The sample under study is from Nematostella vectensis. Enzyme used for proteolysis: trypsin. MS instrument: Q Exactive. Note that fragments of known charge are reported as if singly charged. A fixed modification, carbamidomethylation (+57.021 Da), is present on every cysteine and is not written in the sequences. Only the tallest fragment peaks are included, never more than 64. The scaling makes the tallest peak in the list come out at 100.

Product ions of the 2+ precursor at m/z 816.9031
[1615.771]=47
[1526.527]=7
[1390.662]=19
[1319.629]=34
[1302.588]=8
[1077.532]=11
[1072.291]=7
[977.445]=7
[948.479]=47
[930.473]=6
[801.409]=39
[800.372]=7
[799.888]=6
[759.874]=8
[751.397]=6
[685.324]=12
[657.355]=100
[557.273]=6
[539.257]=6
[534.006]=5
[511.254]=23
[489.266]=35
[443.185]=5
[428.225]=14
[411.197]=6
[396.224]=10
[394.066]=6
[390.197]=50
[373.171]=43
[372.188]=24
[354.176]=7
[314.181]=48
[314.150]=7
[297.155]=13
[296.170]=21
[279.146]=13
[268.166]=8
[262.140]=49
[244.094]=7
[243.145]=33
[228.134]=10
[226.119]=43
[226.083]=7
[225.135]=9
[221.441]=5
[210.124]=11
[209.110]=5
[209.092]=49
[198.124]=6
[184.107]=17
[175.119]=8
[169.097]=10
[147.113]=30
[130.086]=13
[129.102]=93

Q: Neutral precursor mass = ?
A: 1631.792 Da; that is (m/z − 1.00728) times 2.

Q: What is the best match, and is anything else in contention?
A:
  NKANQEFGSPAVQDK (99%)

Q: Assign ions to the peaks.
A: 657.355: y6, 129.102: y1-H2O, 390.197: y3, 262.140: y2, 314.181: b3, 948.479: y9, 226.119: b2-NH3, 373.171: y3-NH3, 801.409: y8, 489.266: y4, 1319.629: y12, 243.145: b2, 147.113: y1, 372.188: y3-H2O, 511.254: PAVQD internal, 296.170: b3-H2O, 1390.662: y13, 428.225: b4, 130.086: y1-NH3, 297.155: b3-NH3, 685.324: b6, 396.224: PAVQ internal, 169.097: PA internal, 228.134: VQ internal, 225.135: b2-H2O, 759.874: y14²⁺, 1302.588: y12-NH3, 268.166: PAV internal, 244.094: QD internal, 930.473: y9-H2O, 411.197: b4-NH3, 443.185: ANQE internal

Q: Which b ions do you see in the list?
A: b2, b3, b4 and b6.

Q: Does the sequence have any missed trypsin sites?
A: 1, after K2.

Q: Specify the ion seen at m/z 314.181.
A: m/z 314.181 represents b3, namely the first 3 residues (NKA), charge 1+.

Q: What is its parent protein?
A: Uncharacterized protein (NEMVEDRAFT_v1g242082, A7S0Z4), residues 403 to 417.